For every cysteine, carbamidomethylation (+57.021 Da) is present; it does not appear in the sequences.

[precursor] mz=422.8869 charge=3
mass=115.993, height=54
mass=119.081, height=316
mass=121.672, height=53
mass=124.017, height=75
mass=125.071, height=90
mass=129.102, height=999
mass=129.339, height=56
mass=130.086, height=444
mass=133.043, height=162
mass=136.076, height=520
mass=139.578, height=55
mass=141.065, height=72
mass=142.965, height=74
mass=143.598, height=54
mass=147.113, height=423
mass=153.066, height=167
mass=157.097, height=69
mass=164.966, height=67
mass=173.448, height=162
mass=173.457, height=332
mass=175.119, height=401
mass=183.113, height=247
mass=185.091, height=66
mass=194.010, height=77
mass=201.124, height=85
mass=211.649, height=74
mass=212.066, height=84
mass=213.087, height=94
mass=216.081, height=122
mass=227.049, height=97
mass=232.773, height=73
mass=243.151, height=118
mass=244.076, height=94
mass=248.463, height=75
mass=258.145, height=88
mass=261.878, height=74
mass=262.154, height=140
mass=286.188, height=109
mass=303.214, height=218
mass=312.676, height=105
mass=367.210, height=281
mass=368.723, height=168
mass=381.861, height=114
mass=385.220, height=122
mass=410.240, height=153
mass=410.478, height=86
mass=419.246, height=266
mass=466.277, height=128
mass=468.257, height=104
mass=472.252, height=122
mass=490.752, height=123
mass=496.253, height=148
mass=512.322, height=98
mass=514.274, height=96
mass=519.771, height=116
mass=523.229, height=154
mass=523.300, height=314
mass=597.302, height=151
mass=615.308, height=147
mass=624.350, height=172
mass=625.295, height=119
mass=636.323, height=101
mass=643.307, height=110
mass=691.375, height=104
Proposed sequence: EVREETGYKR (prob. 0.99)
Modifications: none
Precursor error: +1.9 ppm
Cleavages seen: 7 of 9
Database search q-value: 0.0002
Protein match: Hydrolase, NUDIX family (HMPREF0397_0577, D5RBJ2)
Position in protein: 82-91
Organism: Fusobacterium nucleatum
Observed mass: 1265.639 Da
Residues whose order the peaks leave open: E1-V2
Interpreted peaks:
- Imm-Y, 136.076
- y2-NH3++, 143.598
- y1, 175.119
- a2, 201.124
- y4++, 262.154
- y2-NH3, 286.188
- y2, 303.214
- y5++, 312.676
- b3-H2O, 367.210
- b3, 385.220
- y3, 466.277
- b4-H2O, 496.253
- y8++, 519.771
- y4, 523.300
- a5, 615.308
- y5, 624.350
- b5-H2O, 625.295
- b5, 643.307

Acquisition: The sample was prepared from Fusobacterium nucleatum subsp. nucleatum ATCC 23726. Conditions of this sample: strain: ATCC 23726; material: cells; genome: NZ_CP028109.1. Proteins were proteolysed with trypsin. For these measurements the instrument was Orbitrap Fusion and fragmentation was done by HCD.